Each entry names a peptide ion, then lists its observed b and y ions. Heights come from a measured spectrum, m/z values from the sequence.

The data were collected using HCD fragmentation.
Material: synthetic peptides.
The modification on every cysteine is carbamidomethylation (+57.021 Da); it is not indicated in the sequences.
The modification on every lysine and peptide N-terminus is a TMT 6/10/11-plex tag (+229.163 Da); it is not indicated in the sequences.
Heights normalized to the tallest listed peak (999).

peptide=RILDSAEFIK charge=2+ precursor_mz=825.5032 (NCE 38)
mz:376.276 | ab:999 | label:y(1)
mz:386.271 | ab:300 | label:b(1)
mz:489.360 | ab:190 | label:y(2)
mz:499.355 | ab:60 | label:b(2)
mz:507.793 | ab:60 | label:b(7) 2+
mz:581.327 | ab:50 | label:b(8) 2+
mz:612.439 | ab:80 | label:b(3)
mz:636.428 | ab:200 | label:y(3)
mz:727.466 | ab:949 | label:b(4)
mz:765.471 | ab:70 | label:y(4)
mz:814.498 | ab:30 | label:b(5)
mz:836.508 | ab:50 | label:y(5)
mz:923.540 | ab:470 | label:y(6)
mz:1014.578 | ab:170 | label:b(7)
mz:1038.567 | ab:60 | label:y(7)
mz:1151.651 | ab:40 | label:y(8)
mz:1161.646 | ab:80 | label:b(8)
mz:1264.735 | ab:50 | label:y(9)
mz:1274.731 | ab:60 | label:b(9)

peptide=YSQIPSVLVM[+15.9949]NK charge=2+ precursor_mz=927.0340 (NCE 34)
mz:376.276 | ab:140 | label:y(1)
mz:393.234 | ab:260 | label:b(1)
mz:480.266 | ab:170 | label:b(2)
mz:490.319 | ab:150 | label:y(2)
mz:566.833 | ab:20 | label:y(8) 2+
mz:608.324 | ab:879 | label:b(3)
mz:637.354 | ab:100 | label:y(3)
mz:721.408 | ab:999 | label:b(4)
mz:736.422 | ab:60 | label:y(4)
mz:818.461 | ab:10 | label:b(5)
mz:849.507 | ab:60 | label:y(5)
mz:905.493 | ab:60 | label:b(6)
mz:948.575 | ab:20 | label:y(6)
mz:1004.561 | ab:110 | label:b(7)
mz:1035.607 | ab:10 | label:y(7)
mz:1117.646 | ab:110 | label:b(8)
mz:1132.660 | ab:330 | label:y(8)
mz:1216.714 | ab:80 | label:b(9)
mz:1245.744 | ab:30 | label:y(9)
mz:1373.802 | ab:10 | label:y(10)
mz:1460.834 | ab:40 | label:y(11)

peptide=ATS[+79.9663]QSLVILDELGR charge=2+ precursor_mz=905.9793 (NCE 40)
mz:175.119 | ab:360 | label:y(1)
mz:232.140 | ab:120 | label:y(2)
mz:301.207 | ab:500 | label:b(1)
mz:345.224 | ab:360 | label:y(3)
mz:402.255 | ab:170 | label:b(2)
mz:474.267 | ab:999 | label:y(4)
mz:589.294 | ab:90 | label:y(5)
mz:702.378 | ab:110 | label:y(6)
mz:784.344 | ab:20 | label:b(5)
mz:815.462 | ab:130 | label:y(7)
mz:914.531 | ab:100 | label:y(8)
mz:996.496 | ab:40 | label:b(7)
mz:1027.615 | ab:70 | label:y(9)
mz:1114.647 | ab:100 | label:y(10)
mz:1242.705 | ab:50 | label:y(11)

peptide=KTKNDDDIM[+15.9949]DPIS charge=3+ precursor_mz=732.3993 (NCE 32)
mz:219.134 | ab:53 | label:y(2)
mz:294.218 | ab:26 | label:b(1) 2+
mz:316.187 | ab:316 | label:y(3)
mz:431.214 | ab:79 | label:y(4)
mz:523.370 | ab:26 | label:b(3) 2+
mz:580.392 | ab:26 | label:b(4) 2+
mz:587.428 | ab:53 | label:b(1)
mz:637.905 | ab:316 | label:b(5) 2+
mz:695.419 | ab:316 | label:b(6) 2+
mz:752.932 | ab:999 | label:b(7) 2+
mz:809.474 | ab:316 | label:b(8) 2+
mz:882.992 | ab:210 | label:b(9) 2+
mz:940.506 | ab:868 | label:b(10) 2+

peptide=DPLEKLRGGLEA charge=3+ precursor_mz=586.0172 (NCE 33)
mz:219.098 | ab:22 | label:y(2)
mz:345.197 | ab:825 | label:b(1)
mz:442.250 | ab:22 | label:b(2)
mz:521.321 | ab:119 | label:b(5) 2+
mz:536.837 | ab:130 | label:y(8) 2+
mz:555.334 | ab:33 | label:b(3)
mz:577.863 | ab:98 | label:b(6) 2+
mz:601.359 | ab:22 | label:y(9) 2+
mz:602.326 | ab:11 | label:y(6)
mz:655.913 | ab:11 | label:b(7) 2+
mz:684.377 | ab:43 | label:b(4)
mz:706.427 | ab:999 | label:y(11) 2+
mz:715.410 | ab:22 | label:y(7)